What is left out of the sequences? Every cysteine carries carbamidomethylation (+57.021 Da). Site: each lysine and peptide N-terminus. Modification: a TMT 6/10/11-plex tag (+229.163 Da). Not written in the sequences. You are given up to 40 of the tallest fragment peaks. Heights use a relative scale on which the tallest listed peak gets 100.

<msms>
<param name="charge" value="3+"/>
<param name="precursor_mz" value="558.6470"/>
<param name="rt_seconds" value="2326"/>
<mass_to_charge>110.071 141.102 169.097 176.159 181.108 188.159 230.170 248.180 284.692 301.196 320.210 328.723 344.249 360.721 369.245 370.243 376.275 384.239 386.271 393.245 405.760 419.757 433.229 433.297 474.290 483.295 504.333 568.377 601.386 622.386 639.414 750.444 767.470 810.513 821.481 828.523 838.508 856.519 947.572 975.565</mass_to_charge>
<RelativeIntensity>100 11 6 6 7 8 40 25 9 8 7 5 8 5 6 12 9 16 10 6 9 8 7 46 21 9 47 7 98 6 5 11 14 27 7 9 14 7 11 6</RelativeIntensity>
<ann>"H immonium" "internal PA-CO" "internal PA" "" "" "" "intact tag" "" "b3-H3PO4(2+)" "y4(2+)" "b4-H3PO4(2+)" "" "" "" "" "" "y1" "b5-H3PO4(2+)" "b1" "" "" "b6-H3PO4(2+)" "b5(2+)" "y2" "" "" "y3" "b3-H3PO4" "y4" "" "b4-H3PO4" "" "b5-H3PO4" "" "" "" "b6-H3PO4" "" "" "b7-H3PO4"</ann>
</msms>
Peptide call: RLS[Phospho]AQAHPAGK (prob. 99%)
Chemical formula: C64[13C]8H123N20[15N]2O21P
Error: +0.7 ppm
Bonds covered: 6 of 10
Protein match: Autophagy-related protein 2 homolog A (ATG2A, Q2TAZ0)
Residues: 401-411
Taxon: Homo sapiens
Precursor neutral mass: 1672.919 Da
Order not fixed by the main ion series: L2-Q5, A6-H7

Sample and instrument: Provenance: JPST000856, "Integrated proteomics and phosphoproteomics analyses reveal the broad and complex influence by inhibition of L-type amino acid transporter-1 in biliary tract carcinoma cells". Derived from Homo sapiens. Experimental condition: strain: KKU-213; material: biliary tract cancer cells; extract: IMAC phosphopeptide enrichment. Protease used: trypsin. The spectra were recorded on Q Exactive.